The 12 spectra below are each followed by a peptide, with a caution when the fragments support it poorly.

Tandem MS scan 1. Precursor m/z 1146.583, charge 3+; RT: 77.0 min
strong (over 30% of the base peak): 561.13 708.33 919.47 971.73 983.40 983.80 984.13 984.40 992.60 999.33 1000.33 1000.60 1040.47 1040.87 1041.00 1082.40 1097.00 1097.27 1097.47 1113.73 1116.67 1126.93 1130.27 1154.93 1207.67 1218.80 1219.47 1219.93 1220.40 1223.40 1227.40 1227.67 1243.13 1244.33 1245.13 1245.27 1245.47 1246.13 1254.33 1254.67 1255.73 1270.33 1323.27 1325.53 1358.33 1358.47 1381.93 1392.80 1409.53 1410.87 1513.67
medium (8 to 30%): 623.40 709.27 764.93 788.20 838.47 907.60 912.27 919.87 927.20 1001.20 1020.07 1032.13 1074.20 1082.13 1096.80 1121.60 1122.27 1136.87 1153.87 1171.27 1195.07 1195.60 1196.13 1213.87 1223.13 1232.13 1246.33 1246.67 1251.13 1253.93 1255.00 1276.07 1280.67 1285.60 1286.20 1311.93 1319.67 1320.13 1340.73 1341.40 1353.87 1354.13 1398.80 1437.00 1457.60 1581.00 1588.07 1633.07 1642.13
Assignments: y4 at 561.13; b8^2 at 764.93; y6 at 788.20; b9^2 at 838.47; b10^2 at 919.87; b11^2 at 984.40; y8 at 999.33; y8 13C at 1000.33; b12-18^2 at 1032.13; b12^2 at 1040.87; b13^2 at 1097.47; b4 at 1113.73; y9 at 1130.27; b14^2 at 1154.93; b15^2 at 1219.93; y10 at 1244.33; b17^2 at 1325.53; y21^2 at 1437.00; b7 at 1457.60
Proposed peptide: (tmtpro)-FNK(tmtpro)DQ(deam)QSAFYEILNMPNLNEEQR [35%] or (tmtpro)-FNK(tmtpro)DQQ(deam)SAFYEILNMPNLNEEQR [25%] or (tmtpro)-FN(deam)K(tmtpro)DQQSAFYEILNMPNLNEEQR [10%] or (tmtpro)-FNK(tmtpro)DQQSAFYEILNMPN(deam)LNEEQR [10%] or none of these [20%]

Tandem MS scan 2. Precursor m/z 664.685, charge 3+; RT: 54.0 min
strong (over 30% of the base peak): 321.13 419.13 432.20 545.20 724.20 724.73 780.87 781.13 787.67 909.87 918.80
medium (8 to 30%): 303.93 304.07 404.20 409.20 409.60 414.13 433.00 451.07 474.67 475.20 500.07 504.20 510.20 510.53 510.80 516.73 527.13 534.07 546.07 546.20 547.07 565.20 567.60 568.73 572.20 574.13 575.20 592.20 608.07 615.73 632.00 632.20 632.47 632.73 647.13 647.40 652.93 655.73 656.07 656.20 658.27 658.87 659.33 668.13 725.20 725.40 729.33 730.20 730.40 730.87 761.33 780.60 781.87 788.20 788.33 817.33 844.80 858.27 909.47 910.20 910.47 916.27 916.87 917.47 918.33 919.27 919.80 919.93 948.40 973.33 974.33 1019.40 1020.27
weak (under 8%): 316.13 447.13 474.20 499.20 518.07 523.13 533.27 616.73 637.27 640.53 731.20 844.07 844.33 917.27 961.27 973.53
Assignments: y2 at 304.07; y3-18 at 414.13; y3 at 432.20; b5^2 at 474.67; b2 at 504.20; b6^2 at 510.20; y9^2 at 523.13; y4 at 545.20; y4 13C at 546.07; b8^2 at 632.20; y5 at 658.27; b10^2 at 724.73; y6 at 729.33; b11^2 at 781.13; b4 at 817.33; b12^2 at 844.80; b13^2 at 909.87; b5 at 948.40; y8 at 973.33; b6 at 1019.40; b6 13C at 1020.27
Proposed peptide: (tmtpro)-QAAK(glut)MADEAILQER [90%]

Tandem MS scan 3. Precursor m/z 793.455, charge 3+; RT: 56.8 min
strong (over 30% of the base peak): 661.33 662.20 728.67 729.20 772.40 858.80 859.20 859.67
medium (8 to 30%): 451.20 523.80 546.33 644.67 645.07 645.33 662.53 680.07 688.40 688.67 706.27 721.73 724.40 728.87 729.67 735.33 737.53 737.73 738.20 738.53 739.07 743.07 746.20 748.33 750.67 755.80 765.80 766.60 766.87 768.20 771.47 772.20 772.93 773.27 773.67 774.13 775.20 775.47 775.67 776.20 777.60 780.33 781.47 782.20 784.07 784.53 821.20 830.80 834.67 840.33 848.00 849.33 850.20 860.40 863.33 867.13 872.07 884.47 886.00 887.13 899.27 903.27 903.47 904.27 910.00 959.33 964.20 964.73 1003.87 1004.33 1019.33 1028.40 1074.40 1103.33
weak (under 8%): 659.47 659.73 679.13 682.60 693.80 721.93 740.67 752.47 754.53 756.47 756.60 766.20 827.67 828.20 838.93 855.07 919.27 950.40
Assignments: y1 at 451.20; y3 at 661.33; y3 13C at 662.20; b11^2 at 688.40; y12^2 at 766.60; y4-18 at 772.40; b14^2 at 859.20; y5 at 903.47; b6 at 959.33
Proposed peptide: (tmtpro)-M(ox)SGLHISGGQSVLEPIK(tmtpro) at M+1 [95%]

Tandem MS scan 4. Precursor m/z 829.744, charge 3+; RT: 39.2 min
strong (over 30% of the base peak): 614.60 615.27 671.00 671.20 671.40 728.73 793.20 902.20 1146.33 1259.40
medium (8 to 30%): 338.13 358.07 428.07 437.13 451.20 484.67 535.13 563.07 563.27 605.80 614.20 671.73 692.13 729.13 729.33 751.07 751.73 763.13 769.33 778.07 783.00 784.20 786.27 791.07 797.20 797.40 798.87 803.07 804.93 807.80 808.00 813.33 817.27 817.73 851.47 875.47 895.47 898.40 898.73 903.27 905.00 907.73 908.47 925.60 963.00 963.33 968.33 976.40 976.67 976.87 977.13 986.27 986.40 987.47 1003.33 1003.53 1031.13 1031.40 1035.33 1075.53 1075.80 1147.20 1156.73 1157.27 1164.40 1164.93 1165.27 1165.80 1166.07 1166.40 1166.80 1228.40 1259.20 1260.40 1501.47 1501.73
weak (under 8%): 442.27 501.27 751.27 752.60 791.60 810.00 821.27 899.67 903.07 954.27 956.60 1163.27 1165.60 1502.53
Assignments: b4^2 at 358.07; b6^2 at 437.13; b1 at 442.27; y12^3 at 501.27; y5 at 563.07; b8^2 at 614.60; b9^2 at 671.20; y6 at 692.13; b10^2 at 728.73; y12^2 at 751.07; b5 at 786.27; b11^2 at 793.20; y13^2 at 807.80; y14^2 at 851.47; b13^2 at 898.40; y8 at 902.20; y8 13C at 903.07; b14^2 at 963.00; b7-18 at 968.33; b7 at 986.40; b7 13C at 987.47; y9 at 1031.40; y10 at 1146.33; y10 13C at 1147.20; b18^2 at 1157.27; b8 at 1228.40; y11 at 1259.40; y11 13C at 1260.40; y12 at 1501.47
Proposed peptide: (tmtpro)-HESGASIK(glut)IDEPLEGSEDR [90%]

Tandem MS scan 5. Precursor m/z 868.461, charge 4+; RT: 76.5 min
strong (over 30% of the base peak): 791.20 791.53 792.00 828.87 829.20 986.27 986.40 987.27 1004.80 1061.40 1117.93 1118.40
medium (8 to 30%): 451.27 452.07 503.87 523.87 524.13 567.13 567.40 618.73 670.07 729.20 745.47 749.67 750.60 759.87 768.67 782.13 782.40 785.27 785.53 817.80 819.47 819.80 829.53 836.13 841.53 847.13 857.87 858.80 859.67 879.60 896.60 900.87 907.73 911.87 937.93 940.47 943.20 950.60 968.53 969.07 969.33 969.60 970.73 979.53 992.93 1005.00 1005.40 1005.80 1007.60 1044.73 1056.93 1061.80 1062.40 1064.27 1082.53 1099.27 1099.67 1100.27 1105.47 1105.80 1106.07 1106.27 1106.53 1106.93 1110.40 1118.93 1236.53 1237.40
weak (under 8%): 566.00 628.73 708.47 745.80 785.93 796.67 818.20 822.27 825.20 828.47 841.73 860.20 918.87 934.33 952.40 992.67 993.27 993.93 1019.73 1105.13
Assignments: b2 at 567.13; b14^3 at 791.53; b15^3 at 829.20; b10^2 at 940.47; y8 at 986.27; b11^2 at 1004.80; b12^2 at 1061.40; b13^2 at 1117.93; y10 or y20^2 at 1236.53
Proposed peptide: (tmtpro)-FN(deam)K(tmtpro)EQQNAFYEILHLPNLTEEQR [50%] or (tmtpro)-FNK(tmtpro)EQQN(deam)AFYEILHLPNLTEEQR [30%] or (tmtpro)-FNK(tmtpro)EQ(deam)QNAFYEILHLPNLTEEQR [10%] or (tmtpro)-FNK(tmtpro)EQQ(deam)NAFYEILHLPNLTEEQR [5%]

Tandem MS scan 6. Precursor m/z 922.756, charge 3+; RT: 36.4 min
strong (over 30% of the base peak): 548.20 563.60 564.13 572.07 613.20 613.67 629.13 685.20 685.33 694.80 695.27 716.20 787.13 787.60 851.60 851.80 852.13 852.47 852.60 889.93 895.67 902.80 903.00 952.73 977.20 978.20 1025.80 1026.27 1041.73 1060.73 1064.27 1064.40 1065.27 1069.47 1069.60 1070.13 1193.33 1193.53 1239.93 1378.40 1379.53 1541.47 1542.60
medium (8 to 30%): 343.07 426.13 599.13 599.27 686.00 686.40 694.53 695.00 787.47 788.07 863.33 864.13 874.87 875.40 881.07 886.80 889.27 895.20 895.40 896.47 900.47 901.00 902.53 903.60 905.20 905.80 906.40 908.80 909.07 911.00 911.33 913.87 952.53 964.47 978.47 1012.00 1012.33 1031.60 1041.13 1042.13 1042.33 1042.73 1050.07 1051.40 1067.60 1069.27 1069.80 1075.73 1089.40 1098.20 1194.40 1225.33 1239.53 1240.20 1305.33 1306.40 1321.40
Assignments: b3^2 at 343.07; b5^2 at 426.13; b2 at 548.20; b8^2 at 563.60; y5 at 572.07; b9^2 at 613.20; y6 at 629.13; b3 at 685.33; b10^2 at 694.80; y7 at 716.20; b12^2 at 787.13; b13^2 at 852.13; y8 at 863.33; b14^2 at 895.67; b16^2 at 952.73; y10 at 977.20; b17^2 at 1026.27; y21^2 at 1041.73; b7-18 at 1051.40; y11 at 1064.27; b18^2 at 1069.60; b19^2 at 1098.20; y12 at 1193.33; b9 at 1225.33; b22^2 at 1239.93; y13 at 1321.40; y14 at 1378.40; y14 13C at 1379.53; y15 at 1541.47; y15 13C at 1542.60
Proposed peptide: (tmtpro)-QDHPS(-h2o)SMGVYGQESGGFSGPGENR [55%] or (tmtpro)-QDHPSS(-h2o)MGVYGQESGGFSGPGENR [30%] or none of these [15%]

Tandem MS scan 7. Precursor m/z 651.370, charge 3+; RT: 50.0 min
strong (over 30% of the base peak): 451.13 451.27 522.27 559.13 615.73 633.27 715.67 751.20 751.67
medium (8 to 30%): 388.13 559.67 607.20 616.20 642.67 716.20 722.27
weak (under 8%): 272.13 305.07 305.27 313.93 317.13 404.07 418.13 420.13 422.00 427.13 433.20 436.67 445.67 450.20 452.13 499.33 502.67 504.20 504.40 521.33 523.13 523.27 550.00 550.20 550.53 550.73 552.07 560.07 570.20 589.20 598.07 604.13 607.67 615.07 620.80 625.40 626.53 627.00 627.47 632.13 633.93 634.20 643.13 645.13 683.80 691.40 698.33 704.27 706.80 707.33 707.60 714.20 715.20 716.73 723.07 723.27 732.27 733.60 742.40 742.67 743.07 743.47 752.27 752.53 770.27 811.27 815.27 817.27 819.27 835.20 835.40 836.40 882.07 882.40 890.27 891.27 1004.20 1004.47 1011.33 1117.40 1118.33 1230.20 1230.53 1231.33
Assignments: b1 at 420.13; y1 at 451.13; b7^2 at 502.67; y2-18 at 504.20; y2 at 522.27; y2 13C at 523.13; b8^2 at 559.13; b3 at 604.13; b9-18^2 or b9-17^2 at 607.20; b9^2 at 615.73; y3-18 at 633.27; b10-18^2 or b10-17^2 at 642.67; b11-18^2 at 706.80; b11^2 at 715.67; y4 at 722.27; b4 at 732.27; b12-18^2 at 742.40; b12^2 at 751.20; y5 at 835.40; y5 13C at 836.40; b8 at 1117.40; b8 13C at 1118.33; b9 at 1230.53
Proposed peptide: (tmtpro)-DPSQSANLLAEAK(tmtpro) [99%]

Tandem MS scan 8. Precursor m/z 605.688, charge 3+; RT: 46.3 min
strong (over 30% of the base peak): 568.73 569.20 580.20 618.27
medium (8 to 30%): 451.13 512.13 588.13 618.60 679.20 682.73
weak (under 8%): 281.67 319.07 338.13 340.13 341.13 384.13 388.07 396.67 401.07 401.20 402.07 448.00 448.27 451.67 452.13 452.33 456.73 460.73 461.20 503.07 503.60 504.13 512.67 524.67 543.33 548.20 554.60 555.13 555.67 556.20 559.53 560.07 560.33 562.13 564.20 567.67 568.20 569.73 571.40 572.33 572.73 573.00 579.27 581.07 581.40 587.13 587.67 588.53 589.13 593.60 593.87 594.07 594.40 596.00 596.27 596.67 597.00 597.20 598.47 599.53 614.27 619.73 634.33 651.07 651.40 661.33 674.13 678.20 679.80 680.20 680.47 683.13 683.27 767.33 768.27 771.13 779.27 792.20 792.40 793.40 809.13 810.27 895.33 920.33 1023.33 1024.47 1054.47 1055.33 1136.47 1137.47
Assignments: b5^2 at 448.27; y1 at 451.13; b6^2 at 512.67; y2-17 at 562.13; y7^2 at 568.73; b7^2 at 569.20; y2 at 579.27; y8^2 at 618.27; b8^2 at 618.60; b4 at 767.33; b4 13C at 768.27; b5 at 895.33
Proposed peptide: (tmtpro)-Q(deam)FVSQELVQK(tmtpro) [75%] or (tmtpro)-QFVSQ(deam)ELVQK(tmtpro) [10%]

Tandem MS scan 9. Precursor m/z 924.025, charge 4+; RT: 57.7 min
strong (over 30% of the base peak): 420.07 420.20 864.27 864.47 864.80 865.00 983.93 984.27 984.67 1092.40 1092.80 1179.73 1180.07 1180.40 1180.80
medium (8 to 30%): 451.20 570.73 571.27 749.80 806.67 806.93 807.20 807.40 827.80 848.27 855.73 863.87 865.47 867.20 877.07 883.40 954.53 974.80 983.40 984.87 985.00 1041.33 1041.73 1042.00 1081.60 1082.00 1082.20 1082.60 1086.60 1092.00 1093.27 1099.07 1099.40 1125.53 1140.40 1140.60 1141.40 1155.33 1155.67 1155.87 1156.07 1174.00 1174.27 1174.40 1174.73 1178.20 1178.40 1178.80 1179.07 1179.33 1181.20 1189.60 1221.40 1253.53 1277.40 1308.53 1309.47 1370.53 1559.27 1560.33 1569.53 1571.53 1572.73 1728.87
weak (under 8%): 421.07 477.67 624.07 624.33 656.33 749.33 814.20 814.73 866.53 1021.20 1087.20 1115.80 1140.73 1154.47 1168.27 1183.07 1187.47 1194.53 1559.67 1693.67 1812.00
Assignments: y1 at 451.20; y3^2 at 477.67; y12^3 at 624.33; b8^2 at 749.33; b9^2 at 806.67; b5 at 864.47; y3 at 954.53; y13^2 at 983.93; y14^2 at 1041.73; y22^3 at 1092.40; y15^2 at 1099.40; y5 at 1140.60; b18^2 at 1277.40; b20^2 at 1370.53
Proposed peptide: (tmtpro)-NGFIQSLK(tmtpro)DDPSQSTNVLGEAK(tmtpro)K(tmtpro) [75%] or none of these [25%]

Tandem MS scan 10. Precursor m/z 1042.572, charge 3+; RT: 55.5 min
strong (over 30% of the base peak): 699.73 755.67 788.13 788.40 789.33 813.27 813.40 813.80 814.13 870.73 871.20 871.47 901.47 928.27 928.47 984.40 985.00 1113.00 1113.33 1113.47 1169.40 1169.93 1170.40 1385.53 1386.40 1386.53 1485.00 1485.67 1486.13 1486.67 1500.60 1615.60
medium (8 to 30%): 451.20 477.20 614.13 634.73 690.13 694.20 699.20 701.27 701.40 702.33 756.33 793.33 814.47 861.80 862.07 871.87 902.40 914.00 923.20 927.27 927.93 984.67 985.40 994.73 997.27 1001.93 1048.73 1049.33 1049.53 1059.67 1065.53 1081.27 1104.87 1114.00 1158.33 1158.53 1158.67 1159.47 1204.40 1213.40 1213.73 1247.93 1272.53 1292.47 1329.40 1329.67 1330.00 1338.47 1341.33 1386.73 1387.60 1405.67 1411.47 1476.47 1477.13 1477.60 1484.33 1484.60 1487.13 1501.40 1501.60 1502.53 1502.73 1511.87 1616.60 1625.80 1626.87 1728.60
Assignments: y1 at 451.20; b3^2 at 477.20; y2 at 614.13; b6^2 at 634.73; y9^2 at 694.20; b7^2 at 699.20; y3 at 701.27; b8^2 at 755.67; y4 at 788.40; y4 13C at 789.33; b9^2 at 813.80; b10^2 at 870.73; y5 at 901.47; y5 13C at 902.40; b11^2 at 928.27; b12^2 at 984.40; b4-17 or b13^2 at 1049.53; b14^2 at 1113.47; y7 at 1158.53; b15^2 at 1169.40; b16^2 at 1213.40; b18^2 at 1338.47; y10 at 1500.60; y11 at 1615.60; y11 13C at 1616.60; b9 at 1625.80; b9 13C at 1626.87; y12 at 1728.60
Proposed peptide: (tmtpro)-SK(tmtpro)ELTTEIDNN(deam)IEQISSYK(tmtpro) [45%] or (tmtpro)-SK(tmtpro)ELTTEIDN(deam)NIEQISSYK(tmtpro) [40%] or (tmtpro)-SK(tmtpro)ELTTEIDNNIEQ(deam)ISSYK(tmtpro) [10%]

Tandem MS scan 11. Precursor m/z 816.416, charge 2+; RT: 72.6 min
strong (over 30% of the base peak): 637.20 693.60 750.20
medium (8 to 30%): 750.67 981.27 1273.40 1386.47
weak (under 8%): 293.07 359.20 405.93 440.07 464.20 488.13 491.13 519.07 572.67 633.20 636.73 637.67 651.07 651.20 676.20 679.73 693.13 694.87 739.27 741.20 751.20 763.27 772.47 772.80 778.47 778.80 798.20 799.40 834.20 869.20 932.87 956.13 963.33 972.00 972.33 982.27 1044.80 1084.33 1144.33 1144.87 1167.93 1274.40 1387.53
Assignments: y3 at 359.20; y4 at 488.13; y5 at 651.20; b3 at 676.20; y6 at 798.20; b5 at 834.20; b6-18 at 963.33; b6 at 981.27; b6 13C at 982.27; b7 at 1144.33; b8 at 1273.40; b8 13C at 1274.40; b9 at 1386.47; b9 13C at 1387.53
Proposed peptide: (tmtpro)-DQQSAFYEILN [90%]

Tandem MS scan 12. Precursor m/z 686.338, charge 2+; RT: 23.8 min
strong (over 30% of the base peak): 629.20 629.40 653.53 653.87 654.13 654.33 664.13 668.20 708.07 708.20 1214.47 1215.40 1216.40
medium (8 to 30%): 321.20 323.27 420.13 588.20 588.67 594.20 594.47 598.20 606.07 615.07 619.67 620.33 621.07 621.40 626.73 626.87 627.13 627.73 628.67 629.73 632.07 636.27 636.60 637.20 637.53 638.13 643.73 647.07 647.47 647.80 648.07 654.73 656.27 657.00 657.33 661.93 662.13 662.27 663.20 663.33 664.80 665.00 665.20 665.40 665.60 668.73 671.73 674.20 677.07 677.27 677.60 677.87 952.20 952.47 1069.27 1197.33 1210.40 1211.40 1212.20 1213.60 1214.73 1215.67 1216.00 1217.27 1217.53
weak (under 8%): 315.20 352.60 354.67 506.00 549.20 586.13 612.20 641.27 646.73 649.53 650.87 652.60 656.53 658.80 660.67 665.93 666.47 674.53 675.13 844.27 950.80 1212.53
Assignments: y4^2 at 354.67; b1 at 420.13; b2 at 549.20; a3 at 636.27; b3 at 664.13; parent-18^2 at 677.27; y4 at 708.20; y6 at 952.20; b5 at 1069.27; b6 at 1197.33
Proposed peptide: (tmtpro)-DEDYK(glut)QR [30%] or none of these [70%]

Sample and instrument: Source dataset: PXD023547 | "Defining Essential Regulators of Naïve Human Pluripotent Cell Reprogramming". The specimen is from Homo sapiens. The study identifies regulators of human primed-to-naïve pluripotent stem cell reprogramming using a genome-wide CRISPR screen. The mass spectrometry part uses qPLEX-RIME to compare chromatin-bound interactors of the PRC1.3 subunit PCGF3 in primed cells, primed cells after 48 hours in 5i/L/A reprogramming medium, naïve cells and primed cells lacking PCGF3/5, multiplexed with TMT 16-plex. Sample conditions: material: pluripotent stem cell chromatin; extract: anti-PCGF3+5 chromatin immunoprecipitation (RIME). The sample was digested using trypsin. For these measurements the instrument was Orbitrap Fusion Lumos and fragmentation was done by CID. Fragment m/z values are accurate only to about 0.5.